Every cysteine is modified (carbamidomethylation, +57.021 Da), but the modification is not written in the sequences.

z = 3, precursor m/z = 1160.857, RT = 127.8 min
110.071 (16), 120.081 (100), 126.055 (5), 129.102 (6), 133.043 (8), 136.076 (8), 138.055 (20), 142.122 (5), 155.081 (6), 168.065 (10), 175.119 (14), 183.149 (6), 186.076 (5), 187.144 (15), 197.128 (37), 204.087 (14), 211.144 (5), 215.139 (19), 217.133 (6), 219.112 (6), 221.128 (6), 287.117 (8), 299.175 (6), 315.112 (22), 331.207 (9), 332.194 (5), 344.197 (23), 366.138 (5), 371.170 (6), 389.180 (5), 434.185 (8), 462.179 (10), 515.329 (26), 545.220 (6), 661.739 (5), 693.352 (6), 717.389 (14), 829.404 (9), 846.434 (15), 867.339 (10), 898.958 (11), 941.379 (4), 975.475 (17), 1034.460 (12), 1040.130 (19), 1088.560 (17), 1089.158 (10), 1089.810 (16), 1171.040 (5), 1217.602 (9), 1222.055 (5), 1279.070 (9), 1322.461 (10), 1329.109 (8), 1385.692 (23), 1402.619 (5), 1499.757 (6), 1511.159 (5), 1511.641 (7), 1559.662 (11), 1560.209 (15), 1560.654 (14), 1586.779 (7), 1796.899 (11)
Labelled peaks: 110.071 is imm H, 120.081 is imm F, 133.043 is imm C(cam), 155.081 is internal PG, 175.119 is y1+, 183.149 is internal PL-CO, 187.144 is a2+, 197.128 is b2-H2O+, 211.144 is internal PL, 215.139 is b2+, 315.112 is internal PGC, 331.207 is y3+, 344.197 is b3-H2O+, 462.179 is internal FPGC, 515.329 is y5+, 693.352 is y13++, 717.389 is y7+, 829.404 is y8-NH3+, 846.434 is y8+, 898.958 is y17++, 975.475 is y9+, 1040.130 is y28+++, 1088.560 is y10+, 1089.158 is y29+++, 1171.040 is y21++, 1217.602 is y11+, 1329.109 is y24++, 1385.692 is y13+, 1402.619 is y25++, 1499.757 is y14+, 1511.159 is y27++, 1559.662 is y28++, 1586.779 is y15+, 1796.899 is y17+
Putative peptide: ITFPGCFTNTCCSHPLSNPAELEESDALGVR via the M+1 peak (50%); or ITFPGCFTN(deam)TCCSHPLSNPAELEESDALGVR (40%)
From protein: Isopentenyl-diphosphate Delta-isomerase 1 (IDI1, Q13907) | Protein positions: 75-105 | Species: Homo sapiens

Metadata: Species of origin: Homo sapiens. Proteolytic enzyme: trypsin. Ions fragmented via HCD.